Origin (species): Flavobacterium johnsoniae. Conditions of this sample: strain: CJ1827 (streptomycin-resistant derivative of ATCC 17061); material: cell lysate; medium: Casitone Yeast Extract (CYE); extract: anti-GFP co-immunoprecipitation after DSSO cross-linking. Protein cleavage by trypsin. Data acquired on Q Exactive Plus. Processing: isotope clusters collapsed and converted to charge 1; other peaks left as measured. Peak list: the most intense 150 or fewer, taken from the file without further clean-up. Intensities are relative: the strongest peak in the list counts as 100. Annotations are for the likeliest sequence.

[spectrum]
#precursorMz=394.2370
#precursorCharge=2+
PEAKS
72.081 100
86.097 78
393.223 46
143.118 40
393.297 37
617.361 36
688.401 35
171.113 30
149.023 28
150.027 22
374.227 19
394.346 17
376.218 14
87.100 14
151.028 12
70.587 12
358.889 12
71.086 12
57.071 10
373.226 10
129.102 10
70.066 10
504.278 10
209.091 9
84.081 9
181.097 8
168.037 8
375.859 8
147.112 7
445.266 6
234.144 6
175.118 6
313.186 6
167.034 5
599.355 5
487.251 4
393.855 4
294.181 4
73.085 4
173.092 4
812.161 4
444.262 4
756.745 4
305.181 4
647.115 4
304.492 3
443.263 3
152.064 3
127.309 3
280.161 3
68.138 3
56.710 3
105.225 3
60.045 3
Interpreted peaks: {"147.11": "y1", "234.14": "y2", "305.18": "y3", "376.22": "y4", "504.28": "y5", "617.36": "y6", "688.40": "y7", "171.11": "b2", "129.10": "y1-H2O", "487.25": "y5-NH3", "599.36": "y6-H2O", "143.12": "a2", "313.19": "internal ALQ", "60.05": "immonium S", "72.08": "immonium V", "84.08": "immonium K-NH3", "86.10": "immonium L/I", "73.09": "immonium V isotope", "87.10": "immonium L/I isotope"}
Possible peptides:
1. VALQAASK [99%]
PTMs: none
Theoretical neutral mass: 786.4600 Da
Mass error: -0.6 ppm
Backbone bonds with an ion: 7 of 7
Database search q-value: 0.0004
Taxon: Flavobacterium johnsoniae
Order not fixed by the main ion series: none